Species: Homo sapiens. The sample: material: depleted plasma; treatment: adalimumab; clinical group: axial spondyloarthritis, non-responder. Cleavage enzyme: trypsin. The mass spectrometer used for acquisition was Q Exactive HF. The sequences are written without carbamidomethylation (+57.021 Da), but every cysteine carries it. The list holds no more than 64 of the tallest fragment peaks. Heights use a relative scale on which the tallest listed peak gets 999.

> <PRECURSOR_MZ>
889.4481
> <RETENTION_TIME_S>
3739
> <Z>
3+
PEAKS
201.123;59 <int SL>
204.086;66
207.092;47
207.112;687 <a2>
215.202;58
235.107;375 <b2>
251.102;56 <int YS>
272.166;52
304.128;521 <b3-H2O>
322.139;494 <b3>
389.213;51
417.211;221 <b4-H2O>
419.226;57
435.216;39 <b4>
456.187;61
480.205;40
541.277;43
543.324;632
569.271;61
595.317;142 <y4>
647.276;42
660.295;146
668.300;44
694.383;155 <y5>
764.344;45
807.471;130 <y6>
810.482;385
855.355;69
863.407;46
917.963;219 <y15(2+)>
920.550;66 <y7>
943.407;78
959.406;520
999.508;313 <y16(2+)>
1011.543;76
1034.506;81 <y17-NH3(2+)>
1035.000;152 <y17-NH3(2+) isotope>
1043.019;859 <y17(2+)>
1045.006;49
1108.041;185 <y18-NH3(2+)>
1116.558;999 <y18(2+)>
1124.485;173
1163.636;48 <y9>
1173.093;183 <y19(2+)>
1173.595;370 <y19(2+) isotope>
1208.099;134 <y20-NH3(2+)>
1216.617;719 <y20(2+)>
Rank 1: AYSLFSYNTQGRDNELLVYKER
Match confidence: 0.99
Modifications: none
Chemical formula: C119H180N32O38
Calculated mass: 2665.3136 Da
Precursor mass error: +3.3 ppm
Share of listed intensity explained: 72%
Bond coverage: 11 of 21
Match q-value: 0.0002
Measured neutral mass: 2665.322 Da
Residues whose order the peaks leave open: A1-Y2, N8-D13, N14-E15, Y19-R22